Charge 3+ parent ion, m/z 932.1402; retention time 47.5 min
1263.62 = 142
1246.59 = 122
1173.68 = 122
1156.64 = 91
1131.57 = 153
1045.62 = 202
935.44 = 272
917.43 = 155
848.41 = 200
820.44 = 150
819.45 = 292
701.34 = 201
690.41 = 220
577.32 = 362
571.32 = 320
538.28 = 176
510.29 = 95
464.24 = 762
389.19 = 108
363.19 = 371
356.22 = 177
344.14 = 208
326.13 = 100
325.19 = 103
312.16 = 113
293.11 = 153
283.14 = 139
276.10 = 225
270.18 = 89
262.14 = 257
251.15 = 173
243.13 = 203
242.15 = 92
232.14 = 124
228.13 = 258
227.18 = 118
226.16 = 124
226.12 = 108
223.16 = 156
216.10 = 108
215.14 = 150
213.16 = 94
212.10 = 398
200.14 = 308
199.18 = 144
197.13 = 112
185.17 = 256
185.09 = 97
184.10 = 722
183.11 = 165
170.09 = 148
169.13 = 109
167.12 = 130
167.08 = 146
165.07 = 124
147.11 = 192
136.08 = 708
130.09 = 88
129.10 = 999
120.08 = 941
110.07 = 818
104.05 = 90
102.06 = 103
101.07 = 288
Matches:
#1 VIGMHYFSPVDK(succ)M(ox)QLLEIITTDK: 99%
PTMs: succinylation on K12 and oxidation on M13 | Intensity explained: 71% | Backbone bonds with an ion: 17 of 22 | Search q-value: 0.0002 | Protein: Trifunctional enzyme subunit alpha, mitochondrial (Hadha, Q8BMS1) | Position in protein: 494-516 | Species: Mus musculus | Measured neutral mass: 2793.399 Da
Assigned peaks:
m/z 129.10: y1-H2O
m/z 120.08: Imm-F
m/z 110.07: Imm-H
m/z 464.24: y4
m/z 136.08: Imm-Y
m/z 363.19: y3
m/z 577.32: y5
m/z 819.45: y7
m/z 101.07: Imm-Q
m/z 935.44: b8
m/z 262.14: y2
m/z 185.17: a2
m/z 276.10: internal M(ox)Q
m/z 690.41: y6
m/z 344.14: internal DK(succ)
m/z 243.13: internal LE
m/z 1045.62: y9
m/z 701.34: b6
m/z 848.41: b7
m/z 147.11: y1
m/z 356.22: internal LLE
m/z 538.28: b5
m/z 917.43: b8-H2O
m/z 1131.57: b10
m/z 215.14: internal IT
m/z 199.18: internal LL-CO
m/z 1173.68: y10
m/z 1246.59: b11
m/z 227.18: internal LL
m/z 312.16: internal PVD
m/z 197.13: internal PV
m/z 169.13: internal PV-CO
m/z 389.19: internal M(ox)QL
m/z 102.06: Imm-E
m/z 326.13: internal GMH
m/z 510.29: a5
m/z 213.16: b2
m/z 242.15: internal QL
m/z 1156.64: y10-NH3
m/z 104.05: Imm-M
m/z 270.18: b3
m/z 130.09: y1-NH3

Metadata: The sample originates from Mus musculus. enzyme=trypsin. Run on Q Exactive HF, fragmented with HCD.